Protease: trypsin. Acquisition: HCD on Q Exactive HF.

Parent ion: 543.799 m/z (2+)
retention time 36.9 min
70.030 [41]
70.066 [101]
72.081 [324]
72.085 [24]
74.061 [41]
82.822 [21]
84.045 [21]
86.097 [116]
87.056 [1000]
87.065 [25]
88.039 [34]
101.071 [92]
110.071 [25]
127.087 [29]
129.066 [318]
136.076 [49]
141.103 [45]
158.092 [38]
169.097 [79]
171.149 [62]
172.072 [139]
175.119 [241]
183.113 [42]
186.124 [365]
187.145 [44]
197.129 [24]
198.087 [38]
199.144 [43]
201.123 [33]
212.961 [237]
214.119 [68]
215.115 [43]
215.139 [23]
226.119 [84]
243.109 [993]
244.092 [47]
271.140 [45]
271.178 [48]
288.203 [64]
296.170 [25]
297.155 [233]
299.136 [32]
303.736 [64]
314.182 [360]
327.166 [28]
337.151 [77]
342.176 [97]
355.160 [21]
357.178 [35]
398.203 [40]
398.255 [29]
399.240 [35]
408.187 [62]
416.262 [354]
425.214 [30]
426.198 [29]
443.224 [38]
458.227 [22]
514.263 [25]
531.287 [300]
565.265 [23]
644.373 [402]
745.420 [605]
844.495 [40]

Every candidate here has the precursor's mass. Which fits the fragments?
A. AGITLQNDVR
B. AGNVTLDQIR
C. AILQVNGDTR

B: AGNVTLDQIR. The matched b and y ions number 2 for A, 11 for B and 1 for C.

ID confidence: firm
Fragment matches: 72.081 imm V, 74.061 imm T, 84.045 imm Q-NH3, 86.097 imm L/I, 87.056 imm N, 88.039 imm D, 101.071 a2+, 129.066 b2+, 158.092 y1-NH3+, 172.072 internal-GN, 175.119 y1+, 183.113 internal-VT-H2O, 186.124 internal-NV-CO, 187.145 internal-TL-CO, 197.129 internal-TL-H2O, 201.123 internal-VT, 214.119 internal-NV, 215.115 a3+, 215.139 internal-TL, 243.109 b3+, 244.092 internal-DQ, 271.140 internal-GNV, 271.178 y2-NH3+, 288.203 y2+, 314.182 a4+, 342.176 b4+, 357.178 internal-LDQ, 416.262 y3+, 425.214 b5-H2O+, 426.198 b5-NH3+, 443.224 b5+, 458.227 internal-TLDQ, 514.263 y4-NH3+, 531.287 y4+, 644.373 y5+, 745.420 y6+, 844.495 y7+